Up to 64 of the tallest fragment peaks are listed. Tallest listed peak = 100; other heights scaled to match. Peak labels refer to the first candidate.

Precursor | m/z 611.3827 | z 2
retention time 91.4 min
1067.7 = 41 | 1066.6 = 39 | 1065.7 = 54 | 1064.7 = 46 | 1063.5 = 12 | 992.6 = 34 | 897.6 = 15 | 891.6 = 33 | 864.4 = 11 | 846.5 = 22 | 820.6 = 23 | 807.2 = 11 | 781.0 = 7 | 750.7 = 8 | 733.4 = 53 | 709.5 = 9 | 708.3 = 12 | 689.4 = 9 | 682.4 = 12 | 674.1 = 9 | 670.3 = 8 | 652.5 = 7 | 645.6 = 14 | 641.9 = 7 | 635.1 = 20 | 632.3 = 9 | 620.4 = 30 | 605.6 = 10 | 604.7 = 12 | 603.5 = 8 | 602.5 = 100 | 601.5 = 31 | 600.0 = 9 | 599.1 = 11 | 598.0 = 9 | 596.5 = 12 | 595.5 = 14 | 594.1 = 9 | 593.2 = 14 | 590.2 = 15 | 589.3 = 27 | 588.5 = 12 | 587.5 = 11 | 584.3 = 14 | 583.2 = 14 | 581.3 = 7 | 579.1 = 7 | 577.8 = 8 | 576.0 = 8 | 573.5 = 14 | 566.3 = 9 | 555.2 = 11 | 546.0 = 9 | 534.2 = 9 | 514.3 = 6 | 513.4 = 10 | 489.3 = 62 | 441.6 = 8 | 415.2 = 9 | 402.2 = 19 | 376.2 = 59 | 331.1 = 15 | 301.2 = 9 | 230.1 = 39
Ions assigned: 376.2 y1; 620.4 y3; 733.4 y4; 820.6 y5; 891.6 y6; 331.1 b1; 402.2 b2; 846.5 b6; 584.3 b4-H2O; 489.3 b3 or y2; 602.5 precursor-H2O^2+
First choice: [TMT6plex]-TASLMLK[TMT6plex] [0.99]
Modified residues: a TMT 6/10/11-plex tag on the N-terminus and a TMT 6/10/11-plex tag on K7
Formula: C49[13C]8H102N10[15N]2O14S
Explained intensity: 36%
Backbone bonds with an ion: 5 of 6
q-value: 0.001
Protein match: Arylsulfatase D (ARSD, P51689)
Protein's organism: Homo sapiens
Residues the ladder does not order: M5-L6

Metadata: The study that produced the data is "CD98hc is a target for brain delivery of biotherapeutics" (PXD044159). Sample source (organism): Homo sapiens. The protease used was trypsin. Spectra from Orbitrap Fusion, fragmentation method CID. Fragment tolerance: 0.5 m/z.